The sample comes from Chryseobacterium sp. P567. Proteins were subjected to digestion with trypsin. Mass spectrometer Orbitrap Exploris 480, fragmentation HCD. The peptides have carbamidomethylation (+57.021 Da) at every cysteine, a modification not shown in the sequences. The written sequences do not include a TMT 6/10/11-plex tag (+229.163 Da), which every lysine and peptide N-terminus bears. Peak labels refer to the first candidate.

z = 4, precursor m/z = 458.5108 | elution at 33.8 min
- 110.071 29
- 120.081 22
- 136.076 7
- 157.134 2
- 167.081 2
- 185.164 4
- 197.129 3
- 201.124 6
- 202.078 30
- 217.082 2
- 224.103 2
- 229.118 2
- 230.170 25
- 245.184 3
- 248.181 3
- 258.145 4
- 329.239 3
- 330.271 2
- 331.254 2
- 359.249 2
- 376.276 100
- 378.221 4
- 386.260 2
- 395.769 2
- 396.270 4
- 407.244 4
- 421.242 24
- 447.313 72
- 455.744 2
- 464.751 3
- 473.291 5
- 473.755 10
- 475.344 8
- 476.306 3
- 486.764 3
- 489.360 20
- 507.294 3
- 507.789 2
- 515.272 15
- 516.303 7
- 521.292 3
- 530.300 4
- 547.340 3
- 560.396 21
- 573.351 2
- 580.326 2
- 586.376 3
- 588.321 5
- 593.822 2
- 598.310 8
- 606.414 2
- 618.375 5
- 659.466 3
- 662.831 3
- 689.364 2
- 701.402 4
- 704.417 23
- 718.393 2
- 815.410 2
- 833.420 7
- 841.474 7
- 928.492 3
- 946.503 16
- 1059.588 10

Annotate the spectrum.
376.276 = y1, 489.360 = y2, 245.184 = y2++, 329.239 = b1, 476.306 = b2, 704.417 = b4, 841.474 = b5, 421.242 = b5++, 486.764 = b6++, 515.272 = b7++, 359.249 = y1-NH3, 598.310 = b9-H2O++, 662.831 = b10-H2O++, 201.124 = ID-CO internal, 217.082 = SE internal, 229.118 = ID internal, 110.071 = immonium H, 120.081 = immonium F, 230.170 = whole tag

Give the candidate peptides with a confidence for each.
VFIDHMGPSELK, firm

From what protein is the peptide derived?
Pirin family protein (EG352_20040, A0AAD1DWT9, Chryseobacterium indologenes), residues 36 to 47; the same sequence is also encoded elsewhere (other genes: 2).

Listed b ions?
b1, b2, b4, b5, b6 and b7.

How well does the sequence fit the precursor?
Calculated m/z: 458.5102; error: +1.4 ppm.